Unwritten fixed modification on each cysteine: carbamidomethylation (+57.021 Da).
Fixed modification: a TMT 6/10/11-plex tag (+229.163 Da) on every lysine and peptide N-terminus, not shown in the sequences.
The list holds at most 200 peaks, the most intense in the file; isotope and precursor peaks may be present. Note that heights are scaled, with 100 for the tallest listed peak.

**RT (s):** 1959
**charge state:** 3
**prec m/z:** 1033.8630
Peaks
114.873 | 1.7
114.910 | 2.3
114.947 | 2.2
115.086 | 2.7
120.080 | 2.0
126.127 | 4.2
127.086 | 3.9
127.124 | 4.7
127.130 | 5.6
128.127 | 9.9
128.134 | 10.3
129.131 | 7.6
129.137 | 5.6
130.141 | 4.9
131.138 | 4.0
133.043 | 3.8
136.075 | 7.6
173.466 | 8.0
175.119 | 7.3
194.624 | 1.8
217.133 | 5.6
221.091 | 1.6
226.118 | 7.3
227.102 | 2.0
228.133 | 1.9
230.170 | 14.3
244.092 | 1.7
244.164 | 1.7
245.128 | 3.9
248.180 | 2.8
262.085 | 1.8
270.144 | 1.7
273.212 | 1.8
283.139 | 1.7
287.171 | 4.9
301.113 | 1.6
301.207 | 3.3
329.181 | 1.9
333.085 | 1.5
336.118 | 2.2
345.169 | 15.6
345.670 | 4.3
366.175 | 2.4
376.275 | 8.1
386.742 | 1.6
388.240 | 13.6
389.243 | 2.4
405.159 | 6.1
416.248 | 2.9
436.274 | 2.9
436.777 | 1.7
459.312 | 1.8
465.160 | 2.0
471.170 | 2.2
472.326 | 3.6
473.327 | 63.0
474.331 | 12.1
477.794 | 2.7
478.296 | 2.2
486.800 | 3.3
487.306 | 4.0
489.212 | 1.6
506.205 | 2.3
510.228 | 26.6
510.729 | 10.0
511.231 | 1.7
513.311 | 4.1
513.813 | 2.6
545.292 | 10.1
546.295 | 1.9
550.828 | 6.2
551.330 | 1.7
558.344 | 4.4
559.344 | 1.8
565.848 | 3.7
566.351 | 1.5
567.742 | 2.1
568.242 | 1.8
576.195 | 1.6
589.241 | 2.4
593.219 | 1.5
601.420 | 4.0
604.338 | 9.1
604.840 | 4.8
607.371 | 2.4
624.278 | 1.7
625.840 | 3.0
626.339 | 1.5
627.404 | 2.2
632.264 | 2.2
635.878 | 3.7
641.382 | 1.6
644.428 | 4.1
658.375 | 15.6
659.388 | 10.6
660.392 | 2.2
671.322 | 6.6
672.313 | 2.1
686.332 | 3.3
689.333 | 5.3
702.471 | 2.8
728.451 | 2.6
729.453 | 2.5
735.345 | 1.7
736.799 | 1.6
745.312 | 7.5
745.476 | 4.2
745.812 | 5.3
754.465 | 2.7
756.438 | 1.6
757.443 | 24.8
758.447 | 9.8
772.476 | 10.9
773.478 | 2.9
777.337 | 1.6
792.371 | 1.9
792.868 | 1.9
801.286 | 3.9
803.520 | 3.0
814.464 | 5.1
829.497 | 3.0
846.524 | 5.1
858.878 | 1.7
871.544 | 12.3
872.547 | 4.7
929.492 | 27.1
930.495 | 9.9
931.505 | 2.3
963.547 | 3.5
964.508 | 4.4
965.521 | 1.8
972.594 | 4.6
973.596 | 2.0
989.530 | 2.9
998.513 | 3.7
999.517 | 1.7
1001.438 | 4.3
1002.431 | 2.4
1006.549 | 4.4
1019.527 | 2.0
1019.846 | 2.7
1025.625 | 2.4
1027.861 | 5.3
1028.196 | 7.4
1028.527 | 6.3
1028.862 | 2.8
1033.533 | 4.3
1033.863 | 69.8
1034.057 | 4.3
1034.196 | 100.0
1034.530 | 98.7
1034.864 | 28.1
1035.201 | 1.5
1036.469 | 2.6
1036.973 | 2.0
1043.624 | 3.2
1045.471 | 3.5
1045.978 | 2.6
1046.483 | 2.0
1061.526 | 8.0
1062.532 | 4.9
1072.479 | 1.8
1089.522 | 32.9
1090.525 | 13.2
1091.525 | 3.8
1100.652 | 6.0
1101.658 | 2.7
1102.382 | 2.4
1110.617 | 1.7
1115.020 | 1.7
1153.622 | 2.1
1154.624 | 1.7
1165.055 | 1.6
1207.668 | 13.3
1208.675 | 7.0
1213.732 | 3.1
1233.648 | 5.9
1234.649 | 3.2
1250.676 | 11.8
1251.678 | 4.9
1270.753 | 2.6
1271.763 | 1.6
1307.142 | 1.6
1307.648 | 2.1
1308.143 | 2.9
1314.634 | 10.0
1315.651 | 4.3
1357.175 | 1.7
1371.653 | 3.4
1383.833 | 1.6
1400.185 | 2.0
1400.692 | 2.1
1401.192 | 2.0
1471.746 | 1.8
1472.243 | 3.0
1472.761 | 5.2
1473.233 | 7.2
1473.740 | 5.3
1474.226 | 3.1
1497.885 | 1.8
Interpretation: ASVATLVTAGLGLGGIPEEDGTGDGEDGRR
P(correct): 99%
Molecular formula: C126[13C]4H216N37[15N]O49
Precursor mass error: -0.4 ppm
Share of listed intensity explained: 50%
Backbone bonds with an ion: 21 of 29
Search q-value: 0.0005
Source protein: Vacuolar protein sorting-associated protein 17 (CTHT_0037840, G0S876)
Protein positions: 570-599
Protein's organism: Chaetomium thermophilum
Residues the ladder does not order: P17-E18, G21-D24, G25-D27, G28-R29
Matched peaks:
- 1034.196: parent+++ iso1
- 1034.530: parent+++ iso2
- 1033.863: parent+++
- 1034.864: parent+++ iso3
- 510.228: y10++
- 345.169: y6++
- 230.170: whole tag
- 388.240: b2
- 871.544: b7
- 772.476: b6
- 659.388: b5
- 128.134: tag reporter
- 510.729: y10++ iso1
- 128.127: tag reporter
- 129.131: tag reporter
- 745.312: y14++
- 1028.196: parent-H2O+++ iso1
- 175.119: y1
- 671.322: y6-H2O
- 1028.527: parent-H2O+++ iso2
- 1100.652: b10
- 129.137: tag reporter
- 127.130: tag reporter
- 745.812: y14++ iso1
- 689.333: y6
- 1027.861: parent-H2O+++
- 130.141: tag reporter
- 127.124: tag reporter
- 872.547: b7 iso1
- 972.594: b8
- 558.344: b4
- 1001.438: y10-H2O
- 345.670: y6++ iso1
- 126.127: tag reporter
- 131.138: tag reporter
- 487.306: b3
- 301.207: b1
- 1043.624: b9
- 1213.732: b11
- 1308.143: y27++ iso2
- 773.478: b6 iso1
- 1028.862: parent-H2O+++ iso3
- 1101.658: b10 iso1
- 754.465: b6-H2O
- 1270.753: b12
- 1025.625: b9-H2O
- 389.243: b2 iso1
- 471.170: int(PEED)
- 632.264: y12++
- 660.392: b5 iso1
- 1307.648: y27++ iso1
- 672.313: y6-NH3
- 1400.692: y29++ iso1
- 567.742: y11++
- 973.596: b8 iso1
- 1401.192: y29++ iso2
- 1400.185: y29++
- 329.181: int(VTAG)
- 228.133: int(GLG)
- 273.212: a1
- 1497.885: b15
- 459.312: a3
- 559.344: b4 iso1
- 568.242: y11++ iso1
- 194.624: y3++
- 858.878: y17++
- 511.231: y10++ iso2
- 1115.020: y23++
- 736.799: y14-NH3++
- 641.382: b5-H2O
- 1271.763: b12 iso1
- 1383.833: b13
- 1307.142: y27++

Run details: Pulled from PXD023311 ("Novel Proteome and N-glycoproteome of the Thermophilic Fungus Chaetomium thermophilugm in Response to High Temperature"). Biological source: Thermochaetoides thermophila. Experimental condition: strain: CGMCC 3.17990; material: mycelium; medium: CCM medium; time: 3 days growth; temperature: 30, 50 and 55 °C mixed in one TMT set; fraction: 16. The digest was prepared with trypsin. Which instrument and fragmentation? Q Exactive Plus and HCD.